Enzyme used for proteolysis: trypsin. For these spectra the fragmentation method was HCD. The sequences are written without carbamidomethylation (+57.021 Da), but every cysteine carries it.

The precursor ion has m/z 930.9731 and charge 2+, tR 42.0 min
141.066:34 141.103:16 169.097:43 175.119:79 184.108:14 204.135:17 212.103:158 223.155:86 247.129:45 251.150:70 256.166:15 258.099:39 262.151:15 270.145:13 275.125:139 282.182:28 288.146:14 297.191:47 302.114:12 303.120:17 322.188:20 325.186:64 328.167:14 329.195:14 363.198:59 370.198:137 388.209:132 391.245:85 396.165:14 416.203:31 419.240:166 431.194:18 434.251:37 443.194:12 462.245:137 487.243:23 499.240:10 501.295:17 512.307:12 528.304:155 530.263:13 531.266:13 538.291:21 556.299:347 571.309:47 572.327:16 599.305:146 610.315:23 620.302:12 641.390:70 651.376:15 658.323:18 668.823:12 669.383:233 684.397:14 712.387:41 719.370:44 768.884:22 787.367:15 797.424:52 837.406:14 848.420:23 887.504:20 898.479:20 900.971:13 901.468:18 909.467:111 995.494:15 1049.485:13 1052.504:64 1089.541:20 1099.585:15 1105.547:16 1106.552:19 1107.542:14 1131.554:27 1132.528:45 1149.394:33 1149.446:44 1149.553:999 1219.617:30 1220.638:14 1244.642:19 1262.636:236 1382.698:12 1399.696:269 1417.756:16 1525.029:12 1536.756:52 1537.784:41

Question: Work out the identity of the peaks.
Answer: 1149.553 y10 | 1399.696 y12 | 1262.636 y11 | 212.103 b2 | 599.305 b5 | 275.125 internal HH | 462.245 b4 | 388.209 internal IHH | 223.155 internal IH-CO | 175.119 y1 | 251.150 internal IH | 325.186 b3 | 1052.504 y9 | 363.198 y3 | 1536.756 y13 | 571.309 a5 | 297.191 a3 | 247.129 internal HH-CO | 1132.528 y10-NH3 | 719.370 y6 | 712.387 b6 | 434.251 a4 | 141.066 b1 | 1131.554 y10-H2O | 848.420 y7 | 768.884 y13++ | 322.188 internal AIH | 658.323 internal PGFEVQ | 431.194 internal PGFE | 501.295 internal IHHI | 262.151 y2 | 684.397 a6 | 184.108 a2 | 530.263 internal PGFEV | 620.302 y5

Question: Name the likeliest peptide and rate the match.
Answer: (+43.01)-PAIHHIPGFEVQETSR [near certain, 99%]

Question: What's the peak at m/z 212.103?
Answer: Peak m/z 212.103 -> b2: the first 2 residues (PA), charge 1+.